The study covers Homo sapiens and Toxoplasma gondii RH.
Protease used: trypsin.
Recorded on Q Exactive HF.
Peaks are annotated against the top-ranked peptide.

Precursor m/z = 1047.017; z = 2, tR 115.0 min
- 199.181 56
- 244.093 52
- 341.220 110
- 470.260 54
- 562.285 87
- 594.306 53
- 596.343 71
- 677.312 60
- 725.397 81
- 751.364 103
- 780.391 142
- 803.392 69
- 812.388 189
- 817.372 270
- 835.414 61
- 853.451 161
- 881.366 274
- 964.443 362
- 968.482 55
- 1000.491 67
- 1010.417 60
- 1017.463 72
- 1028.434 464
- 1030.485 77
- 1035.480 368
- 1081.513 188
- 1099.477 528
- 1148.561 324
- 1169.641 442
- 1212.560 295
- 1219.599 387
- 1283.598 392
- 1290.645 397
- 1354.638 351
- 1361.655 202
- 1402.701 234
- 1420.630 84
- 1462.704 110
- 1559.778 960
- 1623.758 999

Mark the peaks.
| m/z | ion |
|---|---|
| 562.285 | y5 |
| 677.312 | y6 +D |
| 881.366 | y8 +GM(+15.99) |
| 1028.434 | y9 +F |
| 1099.477 | y10 +A |
| 1212.560 | y11 +L |
| 1283.598 | y12 +A |
| 1354.638 | y13 +A |
| 1623.758 | y16 +PTA |
| 812.388 | y16^2 |
| 341.220 | b3 +IIN |
| 470.260 | b4 +E |
| 817.372 | y8-CH4SO |
| 964.443 | y9-CH4SO |
| 1010.417 | y9-H2O |
| 1035.480 | y10-CH4SO |
| 1148.561 | y11-CH4SO |
| 1219.599 | y12-CH4SO |
| 1559.778 | y16-CH4SO |
| 780.391 | y16-CH4SO^2 |
| 803.392 | y16-H2O^2 |
| 199.181 | a2 |
| 244.093 | internal-NE |

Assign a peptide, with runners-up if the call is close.
IINEPTAAALAFGM(+15.99)DKDDGK [99%]

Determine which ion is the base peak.
m/z 1623.758 is assigned as y16, that is, the last 16 residues (PTAAALAFGMDKDDGK), charge 1+.